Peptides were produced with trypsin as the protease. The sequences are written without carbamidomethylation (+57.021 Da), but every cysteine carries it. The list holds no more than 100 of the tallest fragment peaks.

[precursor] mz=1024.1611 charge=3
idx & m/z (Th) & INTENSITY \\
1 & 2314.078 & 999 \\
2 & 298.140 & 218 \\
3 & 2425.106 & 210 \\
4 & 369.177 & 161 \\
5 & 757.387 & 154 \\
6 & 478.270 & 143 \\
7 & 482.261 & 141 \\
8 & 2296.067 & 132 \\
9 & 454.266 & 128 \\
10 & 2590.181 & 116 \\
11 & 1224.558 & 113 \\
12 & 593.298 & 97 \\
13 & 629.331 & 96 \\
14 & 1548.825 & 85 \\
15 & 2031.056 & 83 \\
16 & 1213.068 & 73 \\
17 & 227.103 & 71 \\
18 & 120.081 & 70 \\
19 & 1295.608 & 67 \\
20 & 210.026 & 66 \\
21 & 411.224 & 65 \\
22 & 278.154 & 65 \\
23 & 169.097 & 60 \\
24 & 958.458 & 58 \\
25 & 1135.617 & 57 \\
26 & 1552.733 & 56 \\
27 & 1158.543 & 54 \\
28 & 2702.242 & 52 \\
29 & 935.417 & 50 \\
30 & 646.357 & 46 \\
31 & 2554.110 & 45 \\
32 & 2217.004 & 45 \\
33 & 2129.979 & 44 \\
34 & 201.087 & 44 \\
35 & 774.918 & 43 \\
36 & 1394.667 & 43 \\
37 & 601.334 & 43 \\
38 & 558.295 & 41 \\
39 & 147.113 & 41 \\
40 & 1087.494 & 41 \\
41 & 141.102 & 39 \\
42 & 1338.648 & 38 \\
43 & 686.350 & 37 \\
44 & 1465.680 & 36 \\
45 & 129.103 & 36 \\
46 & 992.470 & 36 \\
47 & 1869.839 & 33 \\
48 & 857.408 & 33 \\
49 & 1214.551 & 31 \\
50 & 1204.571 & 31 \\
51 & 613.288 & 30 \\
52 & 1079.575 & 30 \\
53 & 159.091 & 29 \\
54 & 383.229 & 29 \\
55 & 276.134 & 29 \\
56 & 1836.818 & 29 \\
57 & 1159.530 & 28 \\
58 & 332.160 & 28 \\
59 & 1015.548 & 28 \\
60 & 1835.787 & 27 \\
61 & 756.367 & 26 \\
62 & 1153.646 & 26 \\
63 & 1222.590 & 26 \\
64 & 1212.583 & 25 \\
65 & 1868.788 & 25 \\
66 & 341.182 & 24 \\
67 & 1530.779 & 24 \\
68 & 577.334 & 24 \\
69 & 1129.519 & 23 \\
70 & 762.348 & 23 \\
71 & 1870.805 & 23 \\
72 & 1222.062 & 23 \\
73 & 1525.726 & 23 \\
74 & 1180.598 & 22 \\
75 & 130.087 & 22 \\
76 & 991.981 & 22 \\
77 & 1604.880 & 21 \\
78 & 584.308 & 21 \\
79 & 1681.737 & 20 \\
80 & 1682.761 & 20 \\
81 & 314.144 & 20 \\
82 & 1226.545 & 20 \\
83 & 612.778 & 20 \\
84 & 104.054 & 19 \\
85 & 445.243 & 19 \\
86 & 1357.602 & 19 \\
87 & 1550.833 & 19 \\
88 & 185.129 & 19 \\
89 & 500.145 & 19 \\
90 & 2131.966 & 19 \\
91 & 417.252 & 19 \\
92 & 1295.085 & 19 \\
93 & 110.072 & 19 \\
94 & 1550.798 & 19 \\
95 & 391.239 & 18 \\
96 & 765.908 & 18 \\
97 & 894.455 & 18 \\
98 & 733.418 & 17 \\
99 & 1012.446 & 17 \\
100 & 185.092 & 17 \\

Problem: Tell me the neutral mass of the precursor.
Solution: 3069.461 Da [(m/z − 1.00728) × 3].

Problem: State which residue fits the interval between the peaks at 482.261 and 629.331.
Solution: gap=147.070; residue=phenylalanine (F); residue mass=147.068

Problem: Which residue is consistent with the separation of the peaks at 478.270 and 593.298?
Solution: With a residue mass of 115.027, asparagine (N) with deamidation matches the gap of 115.028.

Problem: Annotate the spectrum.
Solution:
y1 +K 147.113
y2 +M 278.154
y3 +I 391.239
y4 +S 478.270
y5 +N[Deamidated] 593.298
y6 +Y 756.367
y7 +T 857.408
y8 +T 958.458
y9 +E 1087.494
y10 +H 1224.558
y10++ 612.778
y12 +GI 1394.667
y14 +SA 1552.733
y17 +GME 1869.839
y17++ 935.417
y19 +FL 2129.979
y20 +S 2217.004
y21 +P 2314.078
b2 +AP 169.097
b3 +E 298.140
b4 +A 369.177
b5 +L 482.261
b6 +F 629.331
b7 +Q 757.387
y1-H2O 129.103
y1-NH3 130.087
y21-H2O 2296.067
y22-NH3 2425.106
y22-NH3++ 1213.068
a2 141.102
a4 341.182
a5 454.266
a6 601.334
internal-PS 185.092
internal-AL 185.129
internal-EA 201.087
internal-PE 227.103
internal-FQ 276.134
internal-PSF 332.160
internal-PEAL 411.224
internal-PSFL 445.243
internal-PEALF 558.295
internal-PEALFQ 686.350
imm M 104.054
imm H 110.072
imm F 120.081

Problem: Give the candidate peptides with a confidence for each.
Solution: APEALFQPSFLGMESAGIHETTYN[Deamidated]SIMK (prob. 99%)